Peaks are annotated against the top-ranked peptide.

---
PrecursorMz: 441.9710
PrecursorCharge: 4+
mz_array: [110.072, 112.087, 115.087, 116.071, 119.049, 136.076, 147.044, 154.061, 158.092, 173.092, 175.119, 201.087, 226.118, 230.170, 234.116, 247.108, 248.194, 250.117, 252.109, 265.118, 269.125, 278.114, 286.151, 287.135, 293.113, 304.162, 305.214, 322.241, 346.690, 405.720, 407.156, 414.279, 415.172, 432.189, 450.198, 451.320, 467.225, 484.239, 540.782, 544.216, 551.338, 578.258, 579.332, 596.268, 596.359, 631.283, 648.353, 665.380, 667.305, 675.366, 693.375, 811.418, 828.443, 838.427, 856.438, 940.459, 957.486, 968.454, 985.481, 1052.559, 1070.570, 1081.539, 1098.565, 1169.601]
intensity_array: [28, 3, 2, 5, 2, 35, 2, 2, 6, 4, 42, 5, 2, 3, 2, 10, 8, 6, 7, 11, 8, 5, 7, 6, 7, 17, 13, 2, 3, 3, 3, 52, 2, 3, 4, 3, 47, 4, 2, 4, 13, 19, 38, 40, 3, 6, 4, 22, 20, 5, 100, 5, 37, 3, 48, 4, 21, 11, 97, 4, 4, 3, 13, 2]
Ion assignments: imm. H at 110.072; imm. R-NH3 at 112.087; imm. Y at 136.076; y1-NH3 at 158.092; int AE-CO at 173.092; y1 at 175.119; int AE at 201.087; y3++ at 234.116; int NY-CO at 250.117; int HN at 252.109; int YE-CO at 265.118; int NY at 278.114; b4+++ at 286.151; y2-NH3 at 287.135; int YE at 293.113; y2 at 304.162; intact tag at 305.214; int NYE at 407.156; a1 at 414.279; int HNY at 415.172; y3-NH3 at 450.198; y3 at 467.225; b5-H2O++ at 484.239; b6-H2O++ at 540.782; int HNYE at 544.216; a2 at 551.338; y4-H2O at 578.258; b2 at 579.332; y4 at 596.268; a3 at 665.380; y5 at 667.305; b3-H2O at 675.366; b3 at 693.375; a4 at 828.443; b4-H2O at 838.427; b4 at 856.438; a5 at 957.486; b5-NH3 at 968.454; b5 at 985.481; a6 at 1070.570; b6-NH3 at 1081.539; b6 at 1098.565; b7 at 1169.601
Peptide call: (tmtpro)-HHNYELAEYER
Certainty: 0.99
Other contenders: none
PTMs: a TMTpro tag on the N-terminus
Calculated mass: 1763.8552 Da
Mass error: -0.2 ppm
Matched intensity: 91%
Cleavages seen: 9 of 10
Protein: NADH dehydrogenase [ubiquinone] 1 subunit C1, mitochondrial (NDUFC1, A0A9F5IYL6)
Residues: 59-69
Species: Python bivittatus
Neutral mass: 1763.855 Da
Order taken from the database: H1-H2

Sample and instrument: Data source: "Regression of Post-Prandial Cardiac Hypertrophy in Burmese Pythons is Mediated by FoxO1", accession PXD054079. Species of origin: Python bivittatus. Conditions of this sample: material: heart ventricle tissue; mixed: pooled feeding timepoints (TMT multiplex). For digestion, trypsin was used. The spectra were recorded on Q Exactive HF-X. Processing: isotope clusters collapsed and converted to charge 1; other peaks left as measured.